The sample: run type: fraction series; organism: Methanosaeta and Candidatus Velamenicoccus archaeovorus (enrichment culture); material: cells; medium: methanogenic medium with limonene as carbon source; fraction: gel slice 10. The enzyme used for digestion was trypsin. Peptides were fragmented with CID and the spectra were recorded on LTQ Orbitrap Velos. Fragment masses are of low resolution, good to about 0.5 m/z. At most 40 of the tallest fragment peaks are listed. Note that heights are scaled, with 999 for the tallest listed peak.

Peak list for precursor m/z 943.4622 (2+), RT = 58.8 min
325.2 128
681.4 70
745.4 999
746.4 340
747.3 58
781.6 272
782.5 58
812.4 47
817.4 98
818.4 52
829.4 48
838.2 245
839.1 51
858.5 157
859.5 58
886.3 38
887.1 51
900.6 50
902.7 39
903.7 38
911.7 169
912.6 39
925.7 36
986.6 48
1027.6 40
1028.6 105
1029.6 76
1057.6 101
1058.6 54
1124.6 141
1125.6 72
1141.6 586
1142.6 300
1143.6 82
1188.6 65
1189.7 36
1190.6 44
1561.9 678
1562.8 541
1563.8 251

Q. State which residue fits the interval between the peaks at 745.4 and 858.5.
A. The match is leucine or isoleucine (L/I): gap 113.1, residue mass 113.1.

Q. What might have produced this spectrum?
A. NPIPFEMAQIPGPEM(ox)AK - 98%

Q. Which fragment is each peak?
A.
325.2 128 b3
681.4 70 b6-NH3
745.4 999 y7
746.4 340 y7 isotope
747.3 58 unknown
781.6 272 y14++
782.5 58 unknown
812.4 47 b7-NH3
817.4 98 unknown
818.4 52 unknown
829.4 48 b7
838.2 245 y15++
839.1 51 unknown
858.5 157 y8
859.5 58 y8 isotope
886.3 38 y16++
887.1 51 unknown
900.6 50 b8
902.7 39 unknown
903.7 38 unknown
911.7 169 unknown
912.6 39 unknown
925.7 36 unknown
986.6 48 y9
1027.6 40 unknown
1028.6 105 b9
1029.6 76 b9 isotope
1057.6 101 y10
1058.6 54 y10 isotope
1124.6 141 b10-NH3
1125.6 72 b10-NH3 isotope
1141.6 586 b10
1142.6 300 b10 isotope
1143.6 82 unknown
1188.6 65 y11
1189.7 36 y11 isotope
1190.6 44 unknown
1561.9 678 y14
1562.8 541 y14 isotope
1563.8 251 unknown

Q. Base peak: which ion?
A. m/z 745.4: y7, the last 7 residues (PGPEMAK), charge 1+.